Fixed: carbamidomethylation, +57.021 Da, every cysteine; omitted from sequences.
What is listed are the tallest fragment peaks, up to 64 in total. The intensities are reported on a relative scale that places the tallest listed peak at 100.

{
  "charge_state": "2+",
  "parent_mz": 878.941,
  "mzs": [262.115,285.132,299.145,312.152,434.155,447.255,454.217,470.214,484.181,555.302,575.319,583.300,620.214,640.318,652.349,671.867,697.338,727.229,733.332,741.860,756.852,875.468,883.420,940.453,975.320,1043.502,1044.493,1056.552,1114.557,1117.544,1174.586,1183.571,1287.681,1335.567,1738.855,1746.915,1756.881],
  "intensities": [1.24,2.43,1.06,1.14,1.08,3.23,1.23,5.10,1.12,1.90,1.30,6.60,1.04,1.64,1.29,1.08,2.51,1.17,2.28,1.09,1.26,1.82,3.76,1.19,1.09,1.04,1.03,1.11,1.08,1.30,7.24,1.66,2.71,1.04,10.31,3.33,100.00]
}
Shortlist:
1. HFNALGGWGELQNSVK [0.99]
Modified residues: none; Formula: C79H117N23O23; Calculated mass: 1755.8693 Da; Backbone bonds with an ion: 9 of 15; Species: Homo sapiens; Order not shown by the fragments: H1-F2, N3-A4, E10-L11, N13-K16
Annotated peaks: 285.132 [b2+]; 447.255 [y4+]; 470.214 [b4+]; 555.302 [a5+]; 575.319 [y5+]; 583.300 [b5+]; 640.318 [b6+]; 697.338 [b7+]; 883.420 [b8+]; 940.453 [b9+]; 1043.502 [y9-NH3+]; 1117.544 [y10+]; 1174.586 [y11+]; 1287.681 [y12+]; 1756.881 [prec+]

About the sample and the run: This sample is of Homo sapiens origin. Tissue ground in liquid nitrogen, lysed in Triton X-100 buffer with protease inhibitors, acetone precipitated, trypsin digested, reduced and alkylated, desalted on Strata X SPE; Khib peptide enrichment for the modification analysis; timsTOF Pro LC-MS/MS. Protease for the digest: trypsin. Which instrument? timsTOF Pro. The software merged each recognised isotope cluster into one peak at charge 1.